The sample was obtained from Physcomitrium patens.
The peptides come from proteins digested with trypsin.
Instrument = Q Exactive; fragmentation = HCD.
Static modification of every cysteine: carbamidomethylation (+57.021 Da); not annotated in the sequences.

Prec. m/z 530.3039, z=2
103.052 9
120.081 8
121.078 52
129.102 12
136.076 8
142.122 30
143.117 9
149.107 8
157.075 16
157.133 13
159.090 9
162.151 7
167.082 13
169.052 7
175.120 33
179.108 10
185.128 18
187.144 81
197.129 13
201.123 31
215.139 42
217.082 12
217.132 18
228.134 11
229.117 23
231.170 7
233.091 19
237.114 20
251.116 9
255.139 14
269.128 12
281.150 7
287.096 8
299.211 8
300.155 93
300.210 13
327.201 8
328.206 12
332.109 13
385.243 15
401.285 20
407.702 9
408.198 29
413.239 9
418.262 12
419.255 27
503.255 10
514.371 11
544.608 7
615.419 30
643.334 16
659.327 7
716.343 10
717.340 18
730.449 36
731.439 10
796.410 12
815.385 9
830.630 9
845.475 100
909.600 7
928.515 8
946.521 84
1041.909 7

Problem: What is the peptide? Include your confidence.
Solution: ITDDTIILR
Confidence in the match: 99%

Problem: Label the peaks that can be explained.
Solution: [(175.120, "y1"), (187.144, "a2"), (197.129, "b2-H2O"), (215.139, "b2"), (299.211, "y5-H2O^2"), (332.109, "internal-TDD"), (401.285, "y3"), (514.371, "y4"), (615.419, "y5"), (659.327, "b6"), (730.449, "y6"), (845.475, "y7"), (928.515, "y8-H2O"), (946.521, "y8")]

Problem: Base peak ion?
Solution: The peak at m/z 845.475 belongs to y7, i.e. the last 7 residues (DDTIILR), charge 1+.

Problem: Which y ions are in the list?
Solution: y1, y3, y4, y5, y6, y7 and y8.

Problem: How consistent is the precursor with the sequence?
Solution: Calculation gives m/z 530.3059, hence an error of -3.7 ppm.